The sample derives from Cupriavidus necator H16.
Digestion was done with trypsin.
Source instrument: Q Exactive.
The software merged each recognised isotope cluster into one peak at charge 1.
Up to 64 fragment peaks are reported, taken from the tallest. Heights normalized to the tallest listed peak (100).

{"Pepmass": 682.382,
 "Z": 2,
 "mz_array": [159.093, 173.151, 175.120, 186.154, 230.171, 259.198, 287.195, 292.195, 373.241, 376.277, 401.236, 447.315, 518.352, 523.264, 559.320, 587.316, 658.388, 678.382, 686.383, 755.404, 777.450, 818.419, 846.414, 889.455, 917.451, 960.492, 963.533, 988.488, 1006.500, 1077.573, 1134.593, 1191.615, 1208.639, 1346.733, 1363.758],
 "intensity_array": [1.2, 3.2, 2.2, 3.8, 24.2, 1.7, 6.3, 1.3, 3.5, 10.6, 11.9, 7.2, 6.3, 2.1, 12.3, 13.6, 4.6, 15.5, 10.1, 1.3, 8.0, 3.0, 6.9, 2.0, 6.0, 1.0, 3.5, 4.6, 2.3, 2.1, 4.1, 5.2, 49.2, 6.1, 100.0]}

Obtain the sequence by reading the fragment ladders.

A neutral mass of 1362.749 Da follows from the precursor at m/z 682.382 with charge 2+.

y series, read from the C-terminus, starting from water plus a proton (19.018):
y1 376.277: +357.259 = K(+229.16)
y2 447.315: +71.038 = A
y3 518.352: +71.037 = A
y4 678.382: +160.030 = C(+57.02)
y5 777.450: +99.068 = V
y6 963.533: +186.083 = W
y7 1077.573: +114.040 = N
End of the y ladder to MH+: 286.18 = G with the terminal +229.16

b fragments, read from the N-terminus, starting with one proton (1.007):
b1 287.195: +286.188 = G with the terminal +229.16
b2 401.236: +114.041 = N
b3 587.316: +186.080 = W
b4 686.383: +99.067 = V
b5 846.414: +160.031 = C(+57.02)
b6 917.451: +71.037 = A
b7 988.488: +71.037 = A
Beyond the last b ion, up to the whole peptide (MH+, less water): 357.26 = K(+229.16)

The peptide matched here is (tmt)-GNWVC(cam)AAK(tmt); its mass is calculated as 1362.748 Da.

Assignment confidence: very strong, 99%
Matched peaks:
376.277 y_1
447.315 y_2
518.352 y_3
678.382 y_4
777.450 y_5
963.533 y_6
1077.573 y_7
287.195 b_1
401.236 b_2
587.316 b_3
686.383 b_4
846.414 b_5
917.451 b_6
988.488 b_7
259.198 a_1
373.241 a_2
559.320 a_3
658.388 a_4
818.419 a_5
889.455 a_6
960.492 a_7
1363.758 precursor
159.093 W immonium
230.171 cleaved tag